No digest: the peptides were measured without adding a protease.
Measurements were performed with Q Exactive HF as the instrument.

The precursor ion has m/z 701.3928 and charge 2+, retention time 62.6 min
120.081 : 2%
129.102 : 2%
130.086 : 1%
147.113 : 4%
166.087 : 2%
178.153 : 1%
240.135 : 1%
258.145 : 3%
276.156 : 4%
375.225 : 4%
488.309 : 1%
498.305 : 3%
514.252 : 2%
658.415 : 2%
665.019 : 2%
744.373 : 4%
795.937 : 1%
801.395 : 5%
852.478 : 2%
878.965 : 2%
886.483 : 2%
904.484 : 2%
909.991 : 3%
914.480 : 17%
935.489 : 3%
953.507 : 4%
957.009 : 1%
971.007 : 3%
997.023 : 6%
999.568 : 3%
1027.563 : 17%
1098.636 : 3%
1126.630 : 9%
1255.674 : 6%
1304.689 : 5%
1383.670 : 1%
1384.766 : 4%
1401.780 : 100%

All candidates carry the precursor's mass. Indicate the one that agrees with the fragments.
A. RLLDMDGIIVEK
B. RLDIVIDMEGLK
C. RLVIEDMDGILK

Candidate A, RLLDMDGIIVEK.

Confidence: firm
Fragment matches: y1 147.113, y2 276.156, y3 375.225, y4 488.309, y6 658.415, y8 904.484, b4 498.305, b6 744.373, b7 801.395, b8 914.480, b9 1027.563, b10 1126.630, b11 1255.674, y1-H2O 129.102, y1-NH3 130.086, y2-H2O 258.145, a8 886.483, a9 999.568, a10 1098.636, p 1401.780